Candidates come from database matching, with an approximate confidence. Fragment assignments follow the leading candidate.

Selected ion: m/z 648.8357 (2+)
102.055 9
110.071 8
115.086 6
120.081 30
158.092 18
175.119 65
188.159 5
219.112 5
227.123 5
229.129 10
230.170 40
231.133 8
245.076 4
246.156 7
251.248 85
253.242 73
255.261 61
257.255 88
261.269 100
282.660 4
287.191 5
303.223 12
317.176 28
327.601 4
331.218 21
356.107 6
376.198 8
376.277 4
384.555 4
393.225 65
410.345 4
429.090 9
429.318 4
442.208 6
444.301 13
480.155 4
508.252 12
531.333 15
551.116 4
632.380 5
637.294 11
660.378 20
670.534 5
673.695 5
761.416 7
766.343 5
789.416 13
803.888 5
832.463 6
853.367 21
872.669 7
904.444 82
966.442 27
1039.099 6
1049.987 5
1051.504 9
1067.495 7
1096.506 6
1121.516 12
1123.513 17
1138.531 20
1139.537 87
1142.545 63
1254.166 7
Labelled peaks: 175.119 [y1] | 246.156 [y2] | 393.225 [y3] | 508.252 [y4] | 637.294 [y5] | 766.343 [y6] | 853.367 [y7] | 966.442 [y8] | 331.218 [b1] | 444.301 [b2] | 531.333 [b3] | 660.378 [b4] | 789.416 [b5] | 904.444 [b6] | 1051.504 [b7] | 158.092 [y1-NH3] | 229.129 [y2-NH3] | 376.198 [y3-NH3] | 303.223 [a1] | 632.380 [a4] | 102.055 [imm. E] | 120.081 [imm. F] | 230.170 [intact tag]
Candidates:
- (+229.16)-TISEEDFAR	near certain
Modified residues: a TMT 6/10/11-plex tag on the N-terminus
Theoretical neutral mass: 1295.6560 Da
Precursor error: +0.6 ppm
Intensity explained: 39%
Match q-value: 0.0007
Measured neutral mass: 1295.657 Da

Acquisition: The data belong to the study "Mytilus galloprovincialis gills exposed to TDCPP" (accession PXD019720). The sample comes from Mytilus galloprovincialis. Conditions of this sample: run type: fraction series; material: gills; mixed conditions: control, solvent control (acetone) and TDCPP 10 µg/L at 7 and 28 days; extract: high pH reversed-phase peptide fraction; fraction: fraction 1. Enzyme used for proteolysis: trypsin. The spectra were recorded on LTQ Orbitrap Elite.